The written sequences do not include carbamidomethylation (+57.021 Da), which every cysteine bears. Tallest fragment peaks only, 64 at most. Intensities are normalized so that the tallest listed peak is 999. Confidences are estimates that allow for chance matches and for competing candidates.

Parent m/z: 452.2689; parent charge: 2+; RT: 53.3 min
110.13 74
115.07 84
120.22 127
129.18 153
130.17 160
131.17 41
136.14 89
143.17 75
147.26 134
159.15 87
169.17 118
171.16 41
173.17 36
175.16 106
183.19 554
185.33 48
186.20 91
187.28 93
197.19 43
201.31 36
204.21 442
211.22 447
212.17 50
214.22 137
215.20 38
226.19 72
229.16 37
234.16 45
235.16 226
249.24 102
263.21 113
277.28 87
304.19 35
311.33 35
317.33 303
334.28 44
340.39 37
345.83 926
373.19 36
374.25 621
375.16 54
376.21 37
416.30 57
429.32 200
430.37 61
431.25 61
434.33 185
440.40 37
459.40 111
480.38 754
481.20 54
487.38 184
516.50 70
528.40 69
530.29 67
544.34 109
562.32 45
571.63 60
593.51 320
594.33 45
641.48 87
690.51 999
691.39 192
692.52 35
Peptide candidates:
- GGVPIYIGK	near certain
Formula: C43H70N10O11
Calculated monoisotopic mass: 902.5226 Da
Explained intensity: 51%
Protein match: UvrABC system protein C (uvrC, Q9RUN0)
Measured neutral mass: 902.523 Da
Peak assignments:
115.07 b2
129.18 y1-H2O
130.17 y1-NH3
136.14 imm(Y)
147.26 y1
186.20 a3 or y2-H2O
187.28 y2-NH3
204.21 y2
214.22 b3
311.33 b4
317.33 y3
345.83 y6^2
480.38 y4
481.20 y4 M+1
593.51 y5
594.33 y5 M+1
690.51 y6
691.39 y6 M+1

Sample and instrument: The sample was obtained from Deinococcus radiodurans R1 = ATCC 13939 = DSM 20539. Sample details: strain: R1 (ATCC 13939); material: whole-cell lysate; genotype: wild type; treatment: 8-oxoG-modified RNA bait; medium: TGY; time: harvested at OD600 0.8; extract: RNA affinity pull-down eluate. Protease used: trypsin. Fragmentation by HCD. Fragment masses are of low resolution, good to about 0.5 m/z.